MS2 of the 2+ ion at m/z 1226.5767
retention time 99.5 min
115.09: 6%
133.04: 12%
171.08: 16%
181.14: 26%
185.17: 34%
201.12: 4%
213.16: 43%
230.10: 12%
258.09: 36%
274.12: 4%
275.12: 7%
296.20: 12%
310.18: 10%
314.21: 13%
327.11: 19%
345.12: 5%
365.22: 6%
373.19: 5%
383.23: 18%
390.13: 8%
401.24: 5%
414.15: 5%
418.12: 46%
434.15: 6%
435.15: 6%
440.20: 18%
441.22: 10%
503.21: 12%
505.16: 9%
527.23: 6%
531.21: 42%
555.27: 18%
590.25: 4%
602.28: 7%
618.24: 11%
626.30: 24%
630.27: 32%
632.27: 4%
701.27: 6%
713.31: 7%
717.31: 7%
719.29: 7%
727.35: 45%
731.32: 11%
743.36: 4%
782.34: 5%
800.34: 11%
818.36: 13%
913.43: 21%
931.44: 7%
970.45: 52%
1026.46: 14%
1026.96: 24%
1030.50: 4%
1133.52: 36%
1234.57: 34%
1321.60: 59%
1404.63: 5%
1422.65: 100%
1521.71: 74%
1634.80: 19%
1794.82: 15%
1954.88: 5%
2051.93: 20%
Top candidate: LVTSPC(cam)C(cam)IVTSTYGWTANMER(+6)
Confidence in the match: very strong
Modified residues: carbamidomethylation on C6, carbamidomethylation on C7 and a heavy SILAC label on R21
Formula: C98[13C]6H164N28O34S3
Calculated mass: 2451.1328 Da
Error: +2.5 ppm
Intensity explained: 86%
Bond coverage: 18 of 20
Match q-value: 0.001
From protein: Heat shock protein HSP 90-alpha (HSP90AA1, P07900)
Residues: 592-612
Observed mass: 2451.139 Da
Peak labels: Imm-C(cam) at 133.04, y1 at 181.14, a2 at 185.17, int. VT at 201.12, b2 at 213.16, int. PC(cam)-CO at 230.10, int. PC(cam) at 258.09, int. C(cam)I at 274.12, b3-H2O at 296.20, y2 at 310.18, b3 at 314.21, int. SPC(cam)-H2O at 327.11, int. SPC(cam) at 345.12, int. C(cam)IV at 373.19, b4-H2O at 383.23, b4 at 401.24, int. PC(cam)C(cam) at 418.12, int. C(cam)C(cam)I at 434.15, y3 at 441.22, int. SPC(cam)C(cam) at 505.16, int. PC(cam)C(cam)I at 531.21, y4 at 555.27, y5 at 626.30, int. PC(cam)C(cam)IV at 630.27, y6 at 727.35, int. PC(cam)C(cam)IVT at 731.32, b7-H2O at 800.34, b7 at 818.36, y7 at 913.43, b8 at 931.44, y8 at 970.45, y17²⁺ at 1026.46, y17²⁺ 13C at 1026.96, b9 at 1030.50, y9 at 1133.52, y10 at 1234.57, y11 at 1321.60, y12-H2O at 1404.63, y12 at 1422.65, y13 at 1521.71, y14 at 1634.80, y15 at 1794.82, y17 at 2051.93

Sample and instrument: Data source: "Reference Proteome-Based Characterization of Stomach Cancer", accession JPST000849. The biological material was derived from Homo sapiens. Experimental condition: strain: SNU-5; material: cells; health: stomach cancer; fraction: fraction 7. The digesting enzyme was trypsin. The instrument in this experiment was Q Exactive; ions were fragmented by HCD.